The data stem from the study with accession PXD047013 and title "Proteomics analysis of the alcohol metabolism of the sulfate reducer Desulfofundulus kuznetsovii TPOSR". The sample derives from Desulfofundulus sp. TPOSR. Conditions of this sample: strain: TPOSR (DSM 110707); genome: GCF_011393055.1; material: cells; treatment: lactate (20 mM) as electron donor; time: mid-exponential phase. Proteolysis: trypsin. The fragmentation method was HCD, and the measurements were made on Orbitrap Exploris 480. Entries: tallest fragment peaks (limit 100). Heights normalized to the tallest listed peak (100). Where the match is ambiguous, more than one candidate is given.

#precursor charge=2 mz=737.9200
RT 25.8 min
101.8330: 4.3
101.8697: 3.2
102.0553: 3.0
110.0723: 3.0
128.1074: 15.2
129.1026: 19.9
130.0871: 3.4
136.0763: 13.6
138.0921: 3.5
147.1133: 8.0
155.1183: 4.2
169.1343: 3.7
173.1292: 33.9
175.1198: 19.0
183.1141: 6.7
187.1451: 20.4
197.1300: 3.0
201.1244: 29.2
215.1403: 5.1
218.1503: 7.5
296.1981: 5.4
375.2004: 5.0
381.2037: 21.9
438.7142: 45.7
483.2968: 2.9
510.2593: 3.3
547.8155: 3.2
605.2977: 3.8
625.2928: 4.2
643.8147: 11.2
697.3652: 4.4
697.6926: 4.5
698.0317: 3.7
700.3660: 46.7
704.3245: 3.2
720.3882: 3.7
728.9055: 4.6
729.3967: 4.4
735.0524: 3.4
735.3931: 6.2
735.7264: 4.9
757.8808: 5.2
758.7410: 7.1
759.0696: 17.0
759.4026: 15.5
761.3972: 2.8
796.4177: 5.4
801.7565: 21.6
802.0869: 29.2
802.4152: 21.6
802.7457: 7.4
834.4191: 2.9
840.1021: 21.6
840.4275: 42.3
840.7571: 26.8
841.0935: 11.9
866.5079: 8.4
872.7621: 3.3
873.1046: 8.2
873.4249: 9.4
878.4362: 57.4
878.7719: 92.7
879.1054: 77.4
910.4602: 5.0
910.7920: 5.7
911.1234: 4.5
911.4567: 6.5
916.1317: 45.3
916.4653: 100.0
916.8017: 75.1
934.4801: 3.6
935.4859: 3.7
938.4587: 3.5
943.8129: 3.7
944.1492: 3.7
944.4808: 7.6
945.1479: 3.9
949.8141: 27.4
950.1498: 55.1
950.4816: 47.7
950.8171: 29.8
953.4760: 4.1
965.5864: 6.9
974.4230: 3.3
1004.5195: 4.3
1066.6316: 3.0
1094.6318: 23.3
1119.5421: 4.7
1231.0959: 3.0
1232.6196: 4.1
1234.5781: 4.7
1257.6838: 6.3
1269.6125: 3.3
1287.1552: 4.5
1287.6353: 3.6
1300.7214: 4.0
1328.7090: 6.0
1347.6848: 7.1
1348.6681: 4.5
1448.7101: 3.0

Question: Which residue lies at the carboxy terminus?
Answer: Lysine, K.

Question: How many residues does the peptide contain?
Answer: It contains 13 residues.

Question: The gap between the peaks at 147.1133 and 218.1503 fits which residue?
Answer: The spacing comes out at 71.0370. That corresponds to alanine (A), residue mass 71.0371.

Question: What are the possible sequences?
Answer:
- SVVRVPEVVEYAK (almost certain, 98%)

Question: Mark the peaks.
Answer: 102.0553: Imm-E; 129.1026: y1-H2O; 130.0871: y1-NH3; 136.0763: Imm-Y; 147.1133: y1; 201.1244: y2-NH3; 218.1503: y2; 483.2968: b9(2+); 510.2593: y4; 547.8155: b10(2+); 728.9055: parent-H2O(2+); 729.3967: parent-NH3(2+); 866.5079: b8; 916.4653: y8-H2O; 934.4801: y8; 935.4859: y8+i; 965.5864: b9; 1066.6316: a10; 1094.6318: b10; 1257.6838: b11; 1300.7214: a12; 1328.7090: b12

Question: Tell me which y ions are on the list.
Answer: y1, y2, y4 and y8.

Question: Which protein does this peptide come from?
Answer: NADPH-dependent glutamate synthase beta chain (SAMN02745219_00786, A0A1M6CWT1, Desulfofundulus thermosubterraneus), residues 937 to 949; the same sequence is also encoded elsewhere (other genes: 1).

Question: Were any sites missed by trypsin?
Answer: Yes: after R4 (1 in all).

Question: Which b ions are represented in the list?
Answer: b8, b9, b10, b11 and b12.